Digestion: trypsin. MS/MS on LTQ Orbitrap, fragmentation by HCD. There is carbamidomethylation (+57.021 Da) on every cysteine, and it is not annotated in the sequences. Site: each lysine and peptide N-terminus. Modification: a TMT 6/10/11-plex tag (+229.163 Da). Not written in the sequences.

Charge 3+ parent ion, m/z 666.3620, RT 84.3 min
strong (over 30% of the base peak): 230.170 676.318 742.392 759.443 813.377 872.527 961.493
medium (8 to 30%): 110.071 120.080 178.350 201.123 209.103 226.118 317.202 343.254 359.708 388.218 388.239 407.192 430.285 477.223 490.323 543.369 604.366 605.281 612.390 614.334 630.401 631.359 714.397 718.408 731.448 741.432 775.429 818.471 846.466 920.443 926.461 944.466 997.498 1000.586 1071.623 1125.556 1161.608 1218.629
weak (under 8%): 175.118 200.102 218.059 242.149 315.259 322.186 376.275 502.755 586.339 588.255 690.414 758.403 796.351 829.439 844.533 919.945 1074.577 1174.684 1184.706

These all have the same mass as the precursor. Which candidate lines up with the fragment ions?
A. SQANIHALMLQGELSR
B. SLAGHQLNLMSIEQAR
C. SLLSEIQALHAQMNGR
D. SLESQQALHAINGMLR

(C)

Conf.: 0.99
Ion assignments: y1 (175.118) | y4 (477.223) | y5 (605.281) | y6 (676.318) | y7 (813.377) | y7(2+) (407.192) | y8 (926.461) | y9 (997.498) | y10 (1125.556) | b1 (317.202) | b2 (430.285) | b3 (543.369) | b4 (630.401) | b5 (759.443) | b6 (872.527) | b7 (1000.586) | b8 (1071.623) | b9 (1184.706) | y5-17 (588.255) | y7-17 (796.351) | b4-18 (612.390) | b5-18 (741.432) | a5 (731.448) | a6 (844.533) | QA internal (200.102) | LS internal (201.123) | HA internal (209.103) | IQ internal (242.149) | ALH internal (322.186) | imm. H (110.071) | cleaved tag (230.170)